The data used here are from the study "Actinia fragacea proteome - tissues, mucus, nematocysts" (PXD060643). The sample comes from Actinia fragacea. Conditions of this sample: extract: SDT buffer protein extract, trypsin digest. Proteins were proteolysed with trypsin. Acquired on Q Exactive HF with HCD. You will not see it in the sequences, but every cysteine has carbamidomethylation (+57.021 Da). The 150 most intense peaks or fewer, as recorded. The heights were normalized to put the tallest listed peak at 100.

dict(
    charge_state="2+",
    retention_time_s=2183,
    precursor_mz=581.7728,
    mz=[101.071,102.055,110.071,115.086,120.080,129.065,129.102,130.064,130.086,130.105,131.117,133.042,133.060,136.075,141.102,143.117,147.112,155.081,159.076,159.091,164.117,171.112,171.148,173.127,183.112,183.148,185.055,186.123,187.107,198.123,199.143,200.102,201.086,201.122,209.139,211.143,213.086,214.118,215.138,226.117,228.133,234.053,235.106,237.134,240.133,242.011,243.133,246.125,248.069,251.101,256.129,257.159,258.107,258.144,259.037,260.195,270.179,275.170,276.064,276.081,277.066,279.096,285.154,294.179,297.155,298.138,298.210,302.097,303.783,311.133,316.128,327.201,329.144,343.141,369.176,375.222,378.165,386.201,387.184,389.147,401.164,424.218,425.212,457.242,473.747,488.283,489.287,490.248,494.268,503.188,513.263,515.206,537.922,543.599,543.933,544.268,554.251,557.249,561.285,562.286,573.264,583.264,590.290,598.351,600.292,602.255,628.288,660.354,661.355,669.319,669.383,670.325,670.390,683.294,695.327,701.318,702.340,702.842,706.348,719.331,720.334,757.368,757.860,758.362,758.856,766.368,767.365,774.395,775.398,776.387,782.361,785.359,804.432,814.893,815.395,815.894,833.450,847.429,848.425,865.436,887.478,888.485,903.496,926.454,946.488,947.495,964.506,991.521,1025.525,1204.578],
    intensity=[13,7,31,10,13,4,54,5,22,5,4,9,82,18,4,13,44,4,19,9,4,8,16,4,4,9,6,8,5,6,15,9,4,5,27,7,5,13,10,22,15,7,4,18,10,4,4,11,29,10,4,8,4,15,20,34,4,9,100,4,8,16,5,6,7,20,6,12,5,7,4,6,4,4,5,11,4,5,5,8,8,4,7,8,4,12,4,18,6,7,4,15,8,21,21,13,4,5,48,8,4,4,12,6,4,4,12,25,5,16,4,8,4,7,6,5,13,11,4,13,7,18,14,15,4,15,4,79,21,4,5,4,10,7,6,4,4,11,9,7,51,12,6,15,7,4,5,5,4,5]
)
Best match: DCINVADN[Deamidated]IK (0.99)
Monoisotopic mass: 1161.5336 Da | Backbone bonds with an ion: 8 of 9 | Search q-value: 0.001 | Observed mass: 1161.531 Da | Order not shown by the fragments: D1-C2
Interpreted peaks: 147.11 = y1, 260.20 = y2, 375.22 = y3, 490.25 = y4, 561.29 = y5, 660.35 = y6, 774.40 = y7, 887.48 = y8, 276.06 = b2, 389.15 = b3, 503.19 = b4, 602.26 = b5, 129.10 = y1-H2O, 130.09 = y1-NH3, 757.37 = y7-NH3, 248.07 = a2, 285.15 = int NVA, 302.10 = int ADN[Deamidated], 327.20 = int INV, 401.16 = int VADN[Deamidated], 133.04 = imm. C(cam), 130.11 = y1-H2O 13C, 277.07 = b2 13C, 562.29 = y5 13C, 661.36 = y6 13C, 775.40 = y7 13C, 888.49 = y8 13C